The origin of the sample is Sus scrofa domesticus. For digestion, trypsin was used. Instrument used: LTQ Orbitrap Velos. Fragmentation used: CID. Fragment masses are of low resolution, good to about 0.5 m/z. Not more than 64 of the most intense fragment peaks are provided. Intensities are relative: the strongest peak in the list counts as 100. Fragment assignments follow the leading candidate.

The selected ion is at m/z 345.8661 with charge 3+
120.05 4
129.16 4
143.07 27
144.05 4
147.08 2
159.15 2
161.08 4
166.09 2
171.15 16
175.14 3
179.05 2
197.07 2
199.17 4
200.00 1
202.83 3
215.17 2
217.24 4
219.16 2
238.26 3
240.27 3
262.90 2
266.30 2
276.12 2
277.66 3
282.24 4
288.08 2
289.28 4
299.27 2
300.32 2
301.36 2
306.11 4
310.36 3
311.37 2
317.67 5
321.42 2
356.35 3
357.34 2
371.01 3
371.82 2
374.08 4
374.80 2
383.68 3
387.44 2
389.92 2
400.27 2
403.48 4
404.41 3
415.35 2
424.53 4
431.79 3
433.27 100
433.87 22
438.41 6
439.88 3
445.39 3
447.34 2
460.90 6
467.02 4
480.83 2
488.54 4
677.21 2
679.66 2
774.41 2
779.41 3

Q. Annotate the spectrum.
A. y6(2+) 389.92 | y7(2+) +S 433.27 | b2 +GL 171.15 | b8(2+) 445.39 | a2 143.07 | imm(F) 120.05

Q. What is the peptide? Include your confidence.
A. GLSVFKQEK (high)

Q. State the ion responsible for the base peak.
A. The identity of the m/z 433.27 peak is y7(2+): the last 7 residues (SVFKQEK), charge 2+.